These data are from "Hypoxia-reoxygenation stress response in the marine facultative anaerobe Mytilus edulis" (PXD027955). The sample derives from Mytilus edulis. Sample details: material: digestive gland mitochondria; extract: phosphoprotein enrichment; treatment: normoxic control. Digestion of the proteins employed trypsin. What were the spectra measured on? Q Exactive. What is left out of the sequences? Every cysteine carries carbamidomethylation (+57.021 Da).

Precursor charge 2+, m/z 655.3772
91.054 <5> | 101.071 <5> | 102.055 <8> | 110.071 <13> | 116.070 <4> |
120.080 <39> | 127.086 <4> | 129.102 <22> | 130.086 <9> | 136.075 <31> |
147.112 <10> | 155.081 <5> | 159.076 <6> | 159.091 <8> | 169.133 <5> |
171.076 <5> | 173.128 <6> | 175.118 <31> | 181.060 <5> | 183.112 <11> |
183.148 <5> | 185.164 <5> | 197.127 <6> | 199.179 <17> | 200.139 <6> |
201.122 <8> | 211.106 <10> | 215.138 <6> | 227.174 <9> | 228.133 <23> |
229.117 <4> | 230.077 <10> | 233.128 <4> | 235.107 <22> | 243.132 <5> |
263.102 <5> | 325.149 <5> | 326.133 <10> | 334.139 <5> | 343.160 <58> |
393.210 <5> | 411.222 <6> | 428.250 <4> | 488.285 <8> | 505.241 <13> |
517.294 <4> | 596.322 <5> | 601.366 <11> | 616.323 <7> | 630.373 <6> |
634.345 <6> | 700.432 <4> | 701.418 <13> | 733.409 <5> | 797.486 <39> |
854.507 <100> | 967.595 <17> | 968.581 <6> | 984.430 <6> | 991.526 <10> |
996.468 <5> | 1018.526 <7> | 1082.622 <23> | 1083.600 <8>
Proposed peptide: LNDIGPVIVVDR - 99%
PTMs: none | Chemical formula: C58H100N16O18 | Calculated monoisotopic mass: 1308.7402 Da | Matched intensity: 50% | Observed mass: 1308.740 Da | Stretches of unproven order: L1-N2, V9-D11
Ion assignments: internal GP-CO = 127.086 | internal GP = 155.081 | internal PV-CO = 169.133 | y1 = 175.118 | internal PV = 197.127 | a2 = 200.139 | internal DI-CO = 201.122 | b2-NH3 = 211.106 | b2 = 228.133 | internal DI = 229.117 | internal ND = 230.077 | b3-H2O = 325.149 | b3-NH3 = 326.133 | b3 = 343.160 | y4 = 488.285 | y5 = 601.366 | y6 = 700.432 | y7 = 797.486 | y8 = 854.507 | y9 = 967.595 | y10 = 1082.622